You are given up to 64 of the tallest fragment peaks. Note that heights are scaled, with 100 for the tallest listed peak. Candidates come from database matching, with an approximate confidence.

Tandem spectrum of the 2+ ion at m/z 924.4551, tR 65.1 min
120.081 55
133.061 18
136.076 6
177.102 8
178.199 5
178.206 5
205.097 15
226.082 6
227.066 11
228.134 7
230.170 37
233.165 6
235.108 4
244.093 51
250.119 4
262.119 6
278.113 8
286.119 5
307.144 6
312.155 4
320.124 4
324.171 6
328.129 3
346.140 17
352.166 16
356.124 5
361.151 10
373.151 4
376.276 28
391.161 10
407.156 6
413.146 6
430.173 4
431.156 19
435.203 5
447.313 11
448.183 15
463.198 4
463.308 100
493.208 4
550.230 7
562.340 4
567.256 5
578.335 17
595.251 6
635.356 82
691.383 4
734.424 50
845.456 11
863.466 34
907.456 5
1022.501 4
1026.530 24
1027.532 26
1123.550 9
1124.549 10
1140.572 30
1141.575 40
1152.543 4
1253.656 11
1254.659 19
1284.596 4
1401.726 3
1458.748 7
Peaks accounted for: 120.081 -> imm F; 136.076 -> imm Y; 177.102 -> FG-CO internal; 205.097 -> FG internal; 226.082 -> b2-H2O; 227.066 -> b2-NH3; 228.134 -> IN internal; 230.170 -> whole tag; 244.093 -> b2; 250.119 -> NY-CO internal; 278.113 -> NY internal; 352.166 -> FGF internal; 373.151 -> b3-H2O; 376.276 -> y1; 391.161 -> b3; 407.156 -> NYE internal; 430.173 -> b4-H2O; 431.156 -> b4-NH3; 448.183 -> b4; 463.308 -> y2; 567.256 -> a5; 578.335 -> y3; 595.251 -> b5; 635.356 -> y4; 734.424 -> y5; 845.456 -> y6-H2O; 863.466 -> y6; 1026.530 -> y7; 1027.532 -> y7 M+1; 1123.550 -> y8-NH3; 1124.549 -> y8-NH3 M+1; 1140.572 -> y8; 1141.575 -> y8 M+1; 1253.656 -> y9
ID: DQFGFINYEVGDSK[TMT6plex] - 0.99
Calculated mass: 1846.8940 Da; Precursor mass error: +0.9 ppm; Bond coverage: 12 of 13; From protein: Cold shock domain-containing protein E1 (Csde1, Q91W50); Location: 683-696; Neutral mass: 1846.896 Da; Residues whose order the peaks leave open: D1-Q2

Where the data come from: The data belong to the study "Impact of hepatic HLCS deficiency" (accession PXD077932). The sample is from Mus musculus. The sample: run type: fraction series; material: liver; genotype: Hlcs floxed; time: 24 h fasted; tmt mix: eGFP-injected control and iCre-injected Hlcs liver knockout; fraction: 18. Proteins were proteolysed with trypsin. Setup: Orbitrap Fusion Lumos, HCD.